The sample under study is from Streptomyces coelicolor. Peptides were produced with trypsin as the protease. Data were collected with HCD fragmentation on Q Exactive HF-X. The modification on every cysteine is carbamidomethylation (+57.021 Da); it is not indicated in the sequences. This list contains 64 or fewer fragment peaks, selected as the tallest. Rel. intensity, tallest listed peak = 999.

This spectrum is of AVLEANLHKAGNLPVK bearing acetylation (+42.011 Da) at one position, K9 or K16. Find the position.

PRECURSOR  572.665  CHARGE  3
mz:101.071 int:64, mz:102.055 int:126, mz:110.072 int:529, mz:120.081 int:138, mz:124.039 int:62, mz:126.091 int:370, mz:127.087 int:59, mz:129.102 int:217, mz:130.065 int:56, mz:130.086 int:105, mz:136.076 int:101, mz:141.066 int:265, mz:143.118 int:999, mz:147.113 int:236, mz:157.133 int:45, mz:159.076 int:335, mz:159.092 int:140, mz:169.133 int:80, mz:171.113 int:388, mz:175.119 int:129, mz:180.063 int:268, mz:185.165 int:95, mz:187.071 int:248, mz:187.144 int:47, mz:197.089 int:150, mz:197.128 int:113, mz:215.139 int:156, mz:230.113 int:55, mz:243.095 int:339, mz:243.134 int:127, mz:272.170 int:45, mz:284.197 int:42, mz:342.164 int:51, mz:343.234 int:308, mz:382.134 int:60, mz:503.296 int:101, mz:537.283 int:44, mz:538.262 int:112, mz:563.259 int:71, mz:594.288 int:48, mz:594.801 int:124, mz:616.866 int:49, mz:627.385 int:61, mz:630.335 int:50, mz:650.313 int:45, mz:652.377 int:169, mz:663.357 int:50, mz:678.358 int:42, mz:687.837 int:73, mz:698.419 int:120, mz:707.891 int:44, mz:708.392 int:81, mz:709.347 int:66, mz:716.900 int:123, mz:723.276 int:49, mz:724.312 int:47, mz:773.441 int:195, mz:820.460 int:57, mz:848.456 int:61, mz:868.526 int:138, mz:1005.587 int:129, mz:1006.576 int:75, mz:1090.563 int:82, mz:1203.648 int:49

Localization to K9 is in line with y1 at 147.113, y3 at 343.234 and y7 at 698.419; localization to K16 is not. The location is K9: AVLEANLHK(ac)AGNLPVK.

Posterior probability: 0.99
Marked peaks:
* 102.06 = E immonium
* 110.07 = H immonium
* 126.09 = K(ac)-NH3 immonium
* 129.10 = y1-H2O
* 130.09 = y1-NH3
* 143.12 = a2
* 147.11 = y1
* 169.13 = int PV-CO
* 171.11 = b2
* 197.13 = int PV
* 215.14 = int LE-CO
* 243.13 = int LE
* 284.20 = b3
* 343.23 = y3
* 503.30 = y9^2
* 627.39 = y6
* 652.38 = y12^2
* 698.42 = y7
* 707.89 = y13-H2O^2
* 708.39 = y13-NH3^2
* 716.90 = y13^2
* 773.44 = y14^2
* 848.46 = b8
* 868.53 = y8
* 1005.59 = y9